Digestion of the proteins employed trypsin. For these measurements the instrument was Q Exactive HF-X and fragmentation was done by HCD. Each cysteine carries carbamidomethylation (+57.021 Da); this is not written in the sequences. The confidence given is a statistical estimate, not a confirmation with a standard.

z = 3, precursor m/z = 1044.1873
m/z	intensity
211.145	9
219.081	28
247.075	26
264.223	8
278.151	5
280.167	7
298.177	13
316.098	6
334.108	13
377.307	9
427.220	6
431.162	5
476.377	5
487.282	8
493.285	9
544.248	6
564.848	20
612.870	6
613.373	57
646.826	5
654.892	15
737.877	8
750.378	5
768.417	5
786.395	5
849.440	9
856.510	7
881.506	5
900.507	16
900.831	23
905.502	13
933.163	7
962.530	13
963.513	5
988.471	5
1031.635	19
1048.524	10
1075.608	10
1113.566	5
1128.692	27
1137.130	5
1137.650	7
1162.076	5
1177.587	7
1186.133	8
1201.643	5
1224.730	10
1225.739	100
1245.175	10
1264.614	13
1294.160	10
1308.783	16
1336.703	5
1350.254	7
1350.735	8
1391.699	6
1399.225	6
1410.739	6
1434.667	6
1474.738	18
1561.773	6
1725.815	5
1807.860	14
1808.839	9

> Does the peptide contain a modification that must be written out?
Yes, this peptide carries oxidation on M10, a SILAC label on K14, phosphorylation on T17 and a SILAC label on K28.

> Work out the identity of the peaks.
264.223 -> y2 +IK[Label:2H(4)], 377.307 -> y3 +L, 476.377 -> y4 +V, 1031.635 -> y9, 1128.692 -> y10 +P, 564.848 -> y10^2+, 1225.739 -> y11 +P, 613.373 -> y11^2+, 905.502 -> y16^2+, 1186.133 -> y21^2+, 1294.160 -> y23^2+ +SE, 1399.225 -> y25^2+ +PL, 933.163 -> y25^3+, 247.075 -> b2 +DM, 334.108 -> b3 +S, 431.162 -> b4 +P, 544.248 -> b5 +L, 1308.783 -> y12-H3PO4, 654.892 -> y12-H3PO4^2+, 856.510 -> y16-H3PO4^2+, 1137.130 -> y21-H3PO4^2+, 1245.175 -> y23-H3PO4^2+, 1350.254 -> y25-H3PO4^2+, 316.098 -> b3-H2O, 1807.860 -> b17-H3PO4, 219.081 -> a2, 211.145 -> internal PL, 280.167 -> internal SPL-H2O, 298.177 -> internal SPL, 427.220 -> internal PLSE

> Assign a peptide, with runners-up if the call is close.
- DMSPLSETEM[Oxidation]ALGK[Label:2H(4)]DVT[Phospho]PPPETEVVLIK[Label:2H(4)] (near certain)